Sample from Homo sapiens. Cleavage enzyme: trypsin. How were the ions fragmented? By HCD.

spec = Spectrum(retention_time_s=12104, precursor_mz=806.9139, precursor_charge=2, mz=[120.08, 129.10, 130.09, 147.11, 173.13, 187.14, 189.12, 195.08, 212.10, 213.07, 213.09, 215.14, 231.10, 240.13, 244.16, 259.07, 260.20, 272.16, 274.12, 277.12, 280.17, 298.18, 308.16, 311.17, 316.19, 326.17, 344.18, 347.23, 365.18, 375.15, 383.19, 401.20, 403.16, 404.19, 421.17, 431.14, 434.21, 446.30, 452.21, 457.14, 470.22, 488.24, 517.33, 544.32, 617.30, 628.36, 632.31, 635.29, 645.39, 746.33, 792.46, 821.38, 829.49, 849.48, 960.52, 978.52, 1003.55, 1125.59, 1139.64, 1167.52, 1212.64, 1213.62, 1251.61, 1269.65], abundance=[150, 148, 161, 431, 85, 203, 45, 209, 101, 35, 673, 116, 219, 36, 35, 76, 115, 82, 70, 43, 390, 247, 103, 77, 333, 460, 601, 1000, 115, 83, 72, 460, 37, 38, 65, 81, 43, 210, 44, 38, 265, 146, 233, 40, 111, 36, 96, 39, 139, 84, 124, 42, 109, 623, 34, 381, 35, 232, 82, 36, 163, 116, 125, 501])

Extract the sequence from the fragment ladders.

Taking the precursor at m/z 806.9139 with its charge of 2+, we get a neutral mass of 1611.813 Da.

For the y series, read from the C-terminus and start from water plus a proton (19.018):
y1 147.11: +128.09 = K
y2 260.20: +113.09 = L/I
y3 347.23: +87.03 = S
y4 446.30: +99.07 = V
y5 517.33: +71.03 = A
y6 645.39: +128.06 = Q
y7 792.46: +147.07 = F
y8 849.48: +57.02 = G
y9 978.52: +129.04 = E
y10 1125.59: +147.07 = F
y12 1269.65: +144.06 = tentatively G + S, order unknown
From the last y ion to the intact peptide (MH+): 343.17 = a gap, not read here

The b-ion series, read from the N-terminus, with a start of 1.007 (one proton):
b2 231.10: +230.09 = tentatively E + T, or M + V, order unknown
b3 344.18: +113.08 = L/I
b4 401.20: +57.02 = G
b5 488.24: +87.04 = S
b? 1167.52: +679.28 = a gap, not read here

Putting the steps together: <230.09>LGSFEGFQAVSLK. This is not a full sequence. I and L are not distinguished.

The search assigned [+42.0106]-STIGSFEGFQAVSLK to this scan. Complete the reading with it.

Gap 230.09 -> [+42.0106]-ST (230.090)
Total: 1611.814 Da calculated, 1611.813 Da from the precursor.

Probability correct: 0.99
Peak annotations:
  120.08 F immonium
  129.10 y(1)-H2O
  130.09 y(1)-NH3
  147.11 y(1)
  187.14 int(TI-CO)
  213.09 b(2)-H2O
  215.14 int(TI)
  231.10 b(2)
  260.20 y(2)
  272.16 int(TIG)
  277.12 int(FE)
  316.19 a(3)
  326.17 b(3)-H2O
  344.18 b(3)
  347.23 y(3)
  383.19 b(4)-H2O
  401.20 b(4)
  404.19 int(GFQA)
  421.17 int(GSFE)
  446.30 y(4)
  470.22 b(5)-H2O
  488.24 b(5)
  517.33 y(5)
  617.30 b(6)-H2O
  628.36 y(6)-NH3
  645.39 y(6)
  746.33 b(7)-H2O
  792.46 y(7)
  849.48 y(8)
  960.52 y(9)-H2O
  978.52 y(9)
  1125.59 y(10)
  1167.52 b(11)
  1269.65 y(12)